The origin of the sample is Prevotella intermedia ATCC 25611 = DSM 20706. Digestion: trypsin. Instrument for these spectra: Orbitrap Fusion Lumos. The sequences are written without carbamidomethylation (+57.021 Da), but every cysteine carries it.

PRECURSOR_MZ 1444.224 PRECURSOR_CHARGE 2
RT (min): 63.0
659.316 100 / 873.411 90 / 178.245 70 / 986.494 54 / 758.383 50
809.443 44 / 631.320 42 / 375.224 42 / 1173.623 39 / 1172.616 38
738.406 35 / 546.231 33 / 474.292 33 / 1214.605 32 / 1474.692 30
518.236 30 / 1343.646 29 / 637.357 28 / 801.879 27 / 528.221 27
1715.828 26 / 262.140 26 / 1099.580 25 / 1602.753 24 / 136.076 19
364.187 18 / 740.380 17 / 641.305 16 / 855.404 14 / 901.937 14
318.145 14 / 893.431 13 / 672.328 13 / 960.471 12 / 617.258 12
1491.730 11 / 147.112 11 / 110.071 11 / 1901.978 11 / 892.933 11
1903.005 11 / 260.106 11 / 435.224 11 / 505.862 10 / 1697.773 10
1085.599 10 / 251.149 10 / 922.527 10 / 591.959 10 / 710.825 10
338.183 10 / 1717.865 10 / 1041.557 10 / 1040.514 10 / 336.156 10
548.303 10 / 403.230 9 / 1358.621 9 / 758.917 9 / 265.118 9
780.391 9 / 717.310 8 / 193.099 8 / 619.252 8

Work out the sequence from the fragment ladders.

Converting the precursor at m/z 1444.224 (2+) to neutral mass gives 2886.433 Da.

From a start of water plus a proton (19.018), the y ions read from the C-terminal end:
y1 147.112: +128.094 = K
y2 262.140: +115.028 = D
y3 375.224: +113.084 = L/I
y4 474.292: +99.068 = V
y5 637.357: +163.065 = Y
y6 738.406: +101.049 = T
y7 809.443: +71.037 = A
y8 922.527: +113.084 = L/I
y9 1085.599: +163.072 = Y
y10 1172.616: +87.017 = S
MH+ exceeds the last y ion by 1714.82, corresponding to a gap of unknown composition

b series, N-terminal end first, starting from the mass of a proton (1.007):
b ion 546.231: +545.224 = a gap of unknown composition
b ion 659.316: +113.085 = L/I
b ion 758.383: +99.067 = V
b ion 873.411: +115.028 = D
b ion 986.494: +113.083 = L/I
b ion 1099.580: +113.086 = L/I
b ion 1214.605: +115.025 = D
b ion 1343.646: +129.041 = E
b ion 1474.692: +131.046 = M
b ion 1602.753: +128.061 = Q
b ion 1715.828: +113.075 = L/I

The steps fix {545.224}LVDLLDEMQLSYLATYVLDK, where a mass stands for residues that they leave open. L = Leu or Ile.

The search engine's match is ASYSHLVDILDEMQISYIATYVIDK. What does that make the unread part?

The gap of 545.224 is ASYSH, calculated 545.223.
Peptide mass: 2886.436 Da (calculated).

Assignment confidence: firm
Interpreted peaks: 659.316 b6; 873.411 b8; 986.494 b9; 758.383 b7; 809.443 y7; 631.320 a6; 375.224 y3; 1173.623 y10 iso1; 1172.616 y10; 738.406 y6; 546.231 b5; 474.292 y4; 1214.605 b11; 1474.692 b13; 518.236 a5; 1343.646 b12; 637.357 y5; 801.879 b14++; 528.221 b5-H2O; 1715.828 b15; 262.140 y2; 1099.580 b10; 1602.753 b14; 136.076 Imm-Y; 364.187 int(ISY); 740.380 b7-H2O; 641.305 b6-H2O; 855.404 b8-H2O; 901.937 b16++; 318.145 int(ATY-H2O); 893.431 b16-NH3++; 672.328 b12++; 147.112 y1; 110.071 Imm-H; 892.933 b16-H2O++; 260.106 int(MQ); 435.224 int(SYIA); 1085.599 y9; 251.149 int(HL); 922.527 y8; 338.183 int(SHL); 336.156 int(ATY); 265.118 int(TY)